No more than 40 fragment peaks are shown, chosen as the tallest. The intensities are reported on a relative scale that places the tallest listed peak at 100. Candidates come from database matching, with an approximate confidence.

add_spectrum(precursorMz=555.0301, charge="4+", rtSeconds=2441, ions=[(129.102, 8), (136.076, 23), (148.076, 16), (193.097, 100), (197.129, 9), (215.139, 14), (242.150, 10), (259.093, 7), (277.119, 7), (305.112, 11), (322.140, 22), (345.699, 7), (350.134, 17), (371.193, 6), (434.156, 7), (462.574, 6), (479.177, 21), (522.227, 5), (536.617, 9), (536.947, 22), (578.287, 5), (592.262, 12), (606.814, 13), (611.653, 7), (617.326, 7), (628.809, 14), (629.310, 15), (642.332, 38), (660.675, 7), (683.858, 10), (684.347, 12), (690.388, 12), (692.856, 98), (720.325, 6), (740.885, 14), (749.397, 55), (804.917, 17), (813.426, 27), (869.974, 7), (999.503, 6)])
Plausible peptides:
* (+57.02)-YEELQITAGRHGDSVRNSK (0.65)
* YE(+57.02)ELQITAGRHGDSVRNSK (0.10)
Same sequence; the site is what is uncertain.
Identified fragments (best match): 129.102 y1-H2O | 136.076 imm. Y | 193.097 a1 | 197.129 int(IT-H2O) | 215.139 int(IT) | 242.150 int(LQ) | 259.093 int(EE) | 322.140 a2 | 345.699 y6++ | 350.134 b2 | 371.193 int(ELQ) | 479.177 b3 | 592.262 b4 | 606.814 y11++ | 642.332 y12++ | 683.858 y13-H2O++ | 684.347 y13-NH3++ | 690.388 y6 | 692.856 y13++ | 720.325 b5 | 740.885 y14-NH3++ | 749.397 y14++ | 804.917 y15-NH3++ | 813.426 y15++ | 869.974 y16++ | 999.503 y9

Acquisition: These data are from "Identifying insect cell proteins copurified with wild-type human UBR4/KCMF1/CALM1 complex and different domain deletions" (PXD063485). Species sampled: Trichoplusia ni. Experimental condition: strain: High Five cells; material: purified recombinant human UBR4/KCMF1/CALM1 complex with copurified insect proteins; extract: HisTrap affinity and size-exclusion purification. Protease used: trypsin. The spectra come from Orbitrap Exploris 480, and fragmentation was by HCD.